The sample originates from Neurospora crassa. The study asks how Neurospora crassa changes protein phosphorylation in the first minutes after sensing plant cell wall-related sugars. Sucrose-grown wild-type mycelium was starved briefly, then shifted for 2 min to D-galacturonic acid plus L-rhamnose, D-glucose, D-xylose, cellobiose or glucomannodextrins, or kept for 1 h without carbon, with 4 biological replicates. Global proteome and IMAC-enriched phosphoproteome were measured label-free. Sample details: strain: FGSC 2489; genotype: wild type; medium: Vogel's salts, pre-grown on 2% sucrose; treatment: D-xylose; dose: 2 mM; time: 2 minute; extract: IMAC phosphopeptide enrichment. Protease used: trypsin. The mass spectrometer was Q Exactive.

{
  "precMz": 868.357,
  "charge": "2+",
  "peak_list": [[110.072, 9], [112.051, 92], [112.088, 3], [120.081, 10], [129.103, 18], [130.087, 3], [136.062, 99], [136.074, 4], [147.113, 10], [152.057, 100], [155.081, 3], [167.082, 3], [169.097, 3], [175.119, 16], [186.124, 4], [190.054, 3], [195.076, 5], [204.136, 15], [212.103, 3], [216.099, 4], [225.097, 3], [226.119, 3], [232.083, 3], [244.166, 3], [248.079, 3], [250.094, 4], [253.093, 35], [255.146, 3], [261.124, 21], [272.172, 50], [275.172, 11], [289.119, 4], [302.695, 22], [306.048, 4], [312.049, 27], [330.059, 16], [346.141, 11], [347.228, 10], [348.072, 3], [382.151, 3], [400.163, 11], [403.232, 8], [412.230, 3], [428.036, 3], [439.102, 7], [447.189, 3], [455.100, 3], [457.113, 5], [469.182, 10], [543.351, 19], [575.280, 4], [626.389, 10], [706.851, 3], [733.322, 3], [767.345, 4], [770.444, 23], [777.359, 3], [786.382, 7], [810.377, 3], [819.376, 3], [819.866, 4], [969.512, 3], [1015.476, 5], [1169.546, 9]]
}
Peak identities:
mz,ion
110.072,imm H
120.081,imm F
129.103,y1-H2O+
130.087,y1-NH3+
147.113,y1+
186.124,y2-H2O+
204.136,y2+
225.097,a2+
253.093,b2+
275.172,y3+
382.151,b3-H2O+
400.163,b3+
403.232,y5+
469.182,b4-H3PO4+
575.280,y7+
733.322,y16-H2O++
786.382,y9-H2O+
819.376,precursor-H3PO4++
1015.476,y12+
1169.546,y14+
Possible peptides:
- DHFS[Phospho]PGPGGTQGDGAAGK - 0.98
Share of listed intensity explained: 23%
Bonds covered: 9 of 17
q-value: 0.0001
Source protein: Condensin complex subunit 2 (NCU02828, Q7SCS0)
Position in protein: 717-734
Neutral mass: 1734.699 Da
Order taken from the database: D1-H2, P5-G6, P7-Q11, G12-D13, G14-A15